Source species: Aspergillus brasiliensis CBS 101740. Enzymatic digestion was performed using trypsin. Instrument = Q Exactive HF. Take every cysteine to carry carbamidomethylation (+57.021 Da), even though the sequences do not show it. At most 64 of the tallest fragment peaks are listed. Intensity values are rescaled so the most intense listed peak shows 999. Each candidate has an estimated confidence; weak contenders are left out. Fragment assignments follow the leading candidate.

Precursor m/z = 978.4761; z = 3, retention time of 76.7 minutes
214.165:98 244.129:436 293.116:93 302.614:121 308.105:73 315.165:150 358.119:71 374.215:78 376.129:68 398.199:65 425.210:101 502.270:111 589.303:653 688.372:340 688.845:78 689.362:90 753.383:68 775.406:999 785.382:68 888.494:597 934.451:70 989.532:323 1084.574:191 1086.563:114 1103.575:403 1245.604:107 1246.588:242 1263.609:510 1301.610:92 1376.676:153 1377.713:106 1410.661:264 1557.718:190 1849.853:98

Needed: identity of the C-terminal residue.
R (arginine).

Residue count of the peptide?
Peptide length = 26 residues.

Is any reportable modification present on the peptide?
No, none to report.

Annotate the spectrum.
244.129 b3; 308.105 int. FC; 315.165 b4; 358.119 int. CNT-18; 374.215 y3; 376.129 int. CNT; 425.210 b5-18; 502.270 y4; 589.303 y5; 688.372 y6; 688.845 b13^2+; 753.383 b14-18^2+; 775.406 y7; 888.494 y8; 989.532 y9; 1084.574 b11; 1086.563 y10-17; 1103.575 y10; 1245.604 y11-18; 1246.588 y11-17; 1263.609 y11; 1301.610 y22-17^2+; 1376.676 b13; 1410.661 y12; 1557.718 y13; 1849.853 y15

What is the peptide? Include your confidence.
1) TAAAQGTQNKLYEFFCNTLSVSQQAR, very high

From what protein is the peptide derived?
Nephrocystin 3-like N-terminal domain-containing protein (ASPBRDRAFT_162737, A0A1L9U5M6), residues 1623 to 1648.

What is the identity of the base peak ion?
At m/z 775.406: y7, corresponding to the last 7 residues (SVSQQAR), charge 1+.